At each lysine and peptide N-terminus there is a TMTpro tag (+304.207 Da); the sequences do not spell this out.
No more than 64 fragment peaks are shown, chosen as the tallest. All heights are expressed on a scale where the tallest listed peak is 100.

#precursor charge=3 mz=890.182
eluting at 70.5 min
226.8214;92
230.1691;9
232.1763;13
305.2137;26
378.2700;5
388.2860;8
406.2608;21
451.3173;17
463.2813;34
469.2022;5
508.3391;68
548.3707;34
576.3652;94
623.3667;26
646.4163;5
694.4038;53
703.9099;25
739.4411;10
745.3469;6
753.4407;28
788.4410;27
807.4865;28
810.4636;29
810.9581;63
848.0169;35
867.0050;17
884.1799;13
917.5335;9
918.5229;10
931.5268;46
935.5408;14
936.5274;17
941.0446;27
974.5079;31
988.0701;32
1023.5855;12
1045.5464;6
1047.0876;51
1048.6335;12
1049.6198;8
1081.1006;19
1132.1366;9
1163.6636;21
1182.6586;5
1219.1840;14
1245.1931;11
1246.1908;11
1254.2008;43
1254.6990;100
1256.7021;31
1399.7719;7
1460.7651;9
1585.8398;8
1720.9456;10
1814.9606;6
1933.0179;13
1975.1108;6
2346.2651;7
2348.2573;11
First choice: TGIPDADKVNIQ[+0.9840]IADGK
Confidence: 65%
Lower-ranked matches: TGIPDADKVN[+0.9840]IQIADGK [30%]
These differ only in where the modification sits.
Neutral mass: 2667.524 Da
Marked peaks under the best match: 576.37 (b3+), 508.34 (y2+), 694.40 (y4+), 1047.09 (y14++), 931.53 (b12++), 848.02 (y10++), 463.28 (b2+), 548.37 (a3+), 988.07 (b13++), 974.51 (b7+), 810.46 (b10++), 807.49 (y5+), 753.44 (b9++), 941.04 (y12++), 788.44 (b5+), 623.37 (y3+), 305.21 (whole tag), 703.91 (b8++), 1163.66 (y8+), 406.26 (b1+), 1081.10 (b15++), 936.53 (y6+), 451.32 (y1+), 867.01 (b11++), 884.18 (parent-H2O+++), 1023.59 (b14++), 918.52 (y6-H2O+), 1132.14 (y16++), 1049.62 (y7+), 646.42 (int(KVN)), 378.27 (a1+)

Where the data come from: Digestion of the proteins employed trypsin. These spectra were measured on Orbitrap Fusion Lumos.